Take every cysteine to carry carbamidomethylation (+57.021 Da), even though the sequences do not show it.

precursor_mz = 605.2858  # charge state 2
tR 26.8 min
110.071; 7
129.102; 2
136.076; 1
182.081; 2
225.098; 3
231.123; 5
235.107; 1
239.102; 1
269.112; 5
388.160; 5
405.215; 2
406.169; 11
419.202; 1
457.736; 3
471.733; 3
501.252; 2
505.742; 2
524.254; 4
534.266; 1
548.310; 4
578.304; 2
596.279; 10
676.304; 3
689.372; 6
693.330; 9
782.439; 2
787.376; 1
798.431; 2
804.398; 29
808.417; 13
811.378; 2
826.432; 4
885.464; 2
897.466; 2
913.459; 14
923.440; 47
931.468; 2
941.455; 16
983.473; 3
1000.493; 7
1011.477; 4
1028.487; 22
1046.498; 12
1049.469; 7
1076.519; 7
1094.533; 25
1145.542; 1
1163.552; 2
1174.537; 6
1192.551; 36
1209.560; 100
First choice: DFREQKHSY
Confidence: almost certain
Theoretical neutral mass: 1208.5574 Da; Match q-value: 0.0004; Source protein: General transcription factor 3C polypeptide 2 (GTF3C2, Q8WUA4); Location: 316-324; Residues whose order the peaks leave open: F2-R3, E4-Q5
Fragment matches: 110.071 [imm(H)], 136.076 [imm(Y)], 182.081 [y1], 225.098 [internal HS], 235.107 [a2], 269.112 [y2], 388.160 [y3-H2O], 406.169 [y3], 419.202 [b3], 505.742 [b8-H2O^2], 534.266 [y4], 596.279 [precursor-H2O^2], 676.304 [b5], 787.376 [b6-NH3], 804.398 [b6], 913.459 [a7], 923.440 [b7-H2O], 941.455 [b7], 1000.493 [a8], 1028.487 [b8], 1076.519 [y8-H2O], 1094.533 [y8], 1209.560 [precursor]

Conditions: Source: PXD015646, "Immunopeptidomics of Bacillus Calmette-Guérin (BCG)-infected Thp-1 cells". PMA-differentiated THP-1 cells infected with BCG-GFP; lysis, immunoprecipitation with W6/32 (HLA class I), acid elution, RP-HPLC cleanup into two pooled fractions (odd/even); nanoLC-MS/MS on Orbitrap Fusion Lumos, HCD, searched with no enzyme specificity. No protease was used to prepare these peptides. What were the spectra measured on? Orbitrap Fusion Lumos.